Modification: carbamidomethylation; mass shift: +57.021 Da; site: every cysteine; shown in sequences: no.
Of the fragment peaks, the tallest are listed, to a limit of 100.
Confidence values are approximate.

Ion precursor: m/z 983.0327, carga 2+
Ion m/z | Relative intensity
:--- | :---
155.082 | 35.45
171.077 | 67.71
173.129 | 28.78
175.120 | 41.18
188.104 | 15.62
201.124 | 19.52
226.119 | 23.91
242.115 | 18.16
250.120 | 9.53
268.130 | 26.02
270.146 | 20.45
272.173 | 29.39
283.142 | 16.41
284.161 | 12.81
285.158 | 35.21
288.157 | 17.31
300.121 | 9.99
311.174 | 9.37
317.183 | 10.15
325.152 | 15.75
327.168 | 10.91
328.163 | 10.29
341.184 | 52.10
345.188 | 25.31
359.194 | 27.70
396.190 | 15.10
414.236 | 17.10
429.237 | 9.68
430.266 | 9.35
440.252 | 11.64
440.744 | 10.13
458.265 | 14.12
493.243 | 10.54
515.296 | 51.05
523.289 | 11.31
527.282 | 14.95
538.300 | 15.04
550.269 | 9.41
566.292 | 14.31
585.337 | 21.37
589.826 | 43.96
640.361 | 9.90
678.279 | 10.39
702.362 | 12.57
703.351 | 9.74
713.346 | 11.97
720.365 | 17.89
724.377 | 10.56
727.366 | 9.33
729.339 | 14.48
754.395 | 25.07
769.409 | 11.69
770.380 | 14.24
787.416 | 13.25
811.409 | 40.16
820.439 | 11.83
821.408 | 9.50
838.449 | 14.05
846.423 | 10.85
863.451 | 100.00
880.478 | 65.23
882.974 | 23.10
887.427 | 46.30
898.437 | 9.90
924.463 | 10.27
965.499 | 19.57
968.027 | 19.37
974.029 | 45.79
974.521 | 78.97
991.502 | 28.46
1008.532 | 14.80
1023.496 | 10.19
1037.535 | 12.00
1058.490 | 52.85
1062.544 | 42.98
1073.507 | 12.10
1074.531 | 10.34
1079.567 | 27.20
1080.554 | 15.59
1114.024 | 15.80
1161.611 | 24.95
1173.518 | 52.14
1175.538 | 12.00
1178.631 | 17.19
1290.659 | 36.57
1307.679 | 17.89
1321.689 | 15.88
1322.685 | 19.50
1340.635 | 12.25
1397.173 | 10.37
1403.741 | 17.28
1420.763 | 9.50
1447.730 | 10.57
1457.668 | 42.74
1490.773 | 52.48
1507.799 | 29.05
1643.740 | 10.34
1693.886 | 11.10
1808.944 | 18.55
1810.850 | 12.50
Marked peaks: 175.120: y(1) +R; 272.173: y(2) +P; 880.478: y(8); 1008.532: y(9) +Q; 1079.567: y(10) +A; 1178.631: y(11) +V; 589.826: y(11)(2+); 1307.679: y(12) +E; 1420.763: y(13) +L; 1507.799: y(14) +S; 754.395: y(14)(2+); 882.974: y(17)(2+) +SAV; 201.124: b(2) +SI; 288.157: b(3) +S; 359.194: b(4) +A; 458.265: b(5) +V; 787.416: b(8) +SLE; 1693.886: b(17); 863.451: y(8)-NH3; 991.502: y(9)-NH3; 1062.544: y(10)-NH3; 1161.611: y(11)-NH3; 1290.659: y(12)-NH3; 1403.741: y(13)-NH3; 702.362: y(13)-NH3(2+); 1490.773: y(14)-NH3; 270.146: b(3)-H2O; 341.184: b(4)-H2O; 440.252: b(5)-H2O; 527.282: b(6)-H2O; 640.361: b(7)-H2O; 769.409: b(8)-H2O; 838.449: b(17)-H2O(2+); 173.129: a(2); 430.266: a(5); 974.029: prec-H2O(2+); 974.521: prec-NH3(2+); 155.082: internal PG; 226.119: internal QP; 242.115: internal GPS; 283.142: internal QPG; 429.237: internal VSLE
Sequences that fit:
1) SISAVSLEVAQPGPSNRPR | 0.99
Calculated mass: 1964.0439 Da; Precursor error: +3.5 ppm; Explained intensity: 52%; Bond coverage: 12 of 18; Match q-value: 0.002; Taxon: Homo sapiens

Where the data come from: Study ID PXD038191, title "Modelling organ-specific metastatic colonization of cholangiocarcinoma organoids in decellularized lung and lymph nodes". The sample derives from Homo sapiens. Experimental condition: material: decellularized lung tissue. Enzyme: trypsin. Mass spectrometer: Orbitrap Fusion Lumos. Fragmentation method: HCD.